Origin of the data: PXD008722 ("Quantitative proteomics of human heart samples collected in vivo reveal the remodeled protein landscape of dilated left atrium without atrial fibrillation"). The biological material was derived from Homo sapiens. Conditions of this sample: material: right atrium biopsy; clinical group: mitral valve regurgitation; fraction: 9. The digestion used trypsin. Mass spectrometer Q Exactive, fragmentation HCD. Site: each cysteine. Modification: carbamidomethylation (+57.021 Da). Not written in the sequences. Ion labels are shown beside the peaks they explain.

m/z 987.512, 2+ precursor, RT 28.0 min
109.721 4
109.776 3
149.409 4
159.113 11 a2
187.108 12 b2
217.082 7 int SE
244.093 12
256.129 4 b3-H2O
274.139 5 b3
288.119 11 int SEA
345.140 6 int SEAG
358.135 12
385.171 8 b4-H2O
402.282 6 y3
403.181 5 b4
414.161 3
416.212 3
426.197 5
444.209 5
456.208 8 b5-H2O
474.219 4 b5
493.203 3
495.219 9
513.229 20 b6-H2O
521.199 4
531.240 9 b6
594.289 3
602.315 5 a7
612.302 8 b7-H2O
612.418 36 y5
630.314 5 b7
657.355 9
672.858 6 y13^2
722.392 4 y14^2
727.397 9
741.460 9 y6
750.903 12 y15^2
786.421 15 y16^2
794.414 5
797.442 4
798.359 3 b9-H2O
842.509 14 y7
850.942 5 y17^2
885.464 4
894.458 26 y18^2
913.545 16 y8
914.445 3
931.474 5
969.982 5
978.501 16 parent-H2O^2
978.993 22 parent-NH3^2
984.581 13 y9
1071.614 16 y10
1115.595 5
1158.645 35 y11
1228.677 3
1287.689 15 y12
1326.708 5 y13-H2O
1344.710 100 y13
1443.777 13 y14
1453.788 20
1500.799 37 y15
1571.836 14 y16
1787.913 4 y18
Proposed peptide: SVSEAGVGESSAATEPIRVK
Conf.: 99%
Could also be: none
Mods: none; Formula: C82H140N24O32; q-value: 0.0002; Source protein: Myomesin-3 (MYOM3, Q5VTT5); Location: 675-694; Taxon: Homo sapiens
Probably co-isolated: DQNYPGAIAIHHPNVAEK (2+), giving 244.093 is b2, 358.135 is b3, 521.199 is b4, 657.355 is y6, 794.414 is y7, 931.474 is y8, 1115.595 is y10, 1228.677 is y11, 1453.788 is y14